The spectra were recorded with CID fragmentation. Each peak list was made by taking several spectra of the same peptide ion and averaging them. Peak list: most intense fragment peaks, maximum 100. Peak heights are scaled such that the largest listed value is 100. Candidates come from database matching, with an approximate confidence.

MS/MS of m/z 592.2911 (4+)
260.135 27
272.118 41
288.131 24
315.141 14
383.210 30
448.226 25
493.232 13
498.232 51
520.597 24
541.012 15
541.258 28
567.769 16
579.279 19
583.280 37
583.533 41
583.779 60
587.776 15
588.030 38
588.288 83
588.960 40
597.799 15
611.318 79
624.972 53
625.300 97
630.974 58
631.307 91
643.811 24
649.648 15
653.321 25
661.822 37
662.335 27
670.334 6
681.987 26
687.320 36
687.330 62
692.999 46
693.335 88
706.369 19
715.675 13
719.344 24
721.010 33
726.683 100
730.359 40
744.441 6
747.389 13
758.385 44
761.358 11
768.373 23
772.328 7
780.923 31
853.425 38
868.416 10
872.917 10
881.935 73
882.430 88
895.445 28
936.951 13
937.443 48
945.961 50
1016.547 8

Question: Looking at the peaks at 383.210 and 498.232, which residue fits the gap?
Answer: Between the peaks lies a gap of 115.022, matching aspartate (D), for which the residue mass is 115.027.

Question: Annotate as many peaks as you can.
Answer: 383.210 [y3], 498.232 [y4], 611.318 [y5], 758.385 [y6], 895.445 [y7], 448.226 [y7^2+], 597.799 [y10^2+], 661.822 [y11^2+], 730.359 [y12^2+], 853.425 [y14^2+], 881.935 [y15^2+], 588.288 [y15^3+], 945.961 [y16^2+], 630.974 [y16^3+], 692.999 [y17^3+], 726.683 [y18^3+], 653.321 [y11-NH3^2+], 872.917 [y15-H2O^2+], 936.951 [y16-H2O^2+], 937.443 [y16-NH3^2+], 272.118 [b3-H2O], 587.776 [precursor-H2O^4+], 588.030 [precursor-NH3^4+], 260.135 [TW-CO internal], 288.131 [TW internal], 315.141 [WQ internal], 631.307 [y16^3+ isotope], 693.335 [y17^3+ isotope], 882.430 [y15^2+ isotope]

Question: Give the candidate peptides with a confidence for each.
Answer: STTWQGFVHQALDHFLDAHR
Confidence in the match: firm

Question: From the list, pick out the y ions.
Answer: y3, y4, y5, y6, y7, y10, y11, y12, y14, y15, y16, y17 and y18.

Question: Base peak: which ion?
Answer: m/z 726.683, ion y18^3+, the last 18 residues (TWQGFVHQALDHFLDAHR), charge 3+.

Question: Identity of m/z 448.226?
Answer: The peak at m/z 448.226 comes from y7^2+, that is, the last 7 residues (HFLDAHR), charge 2+.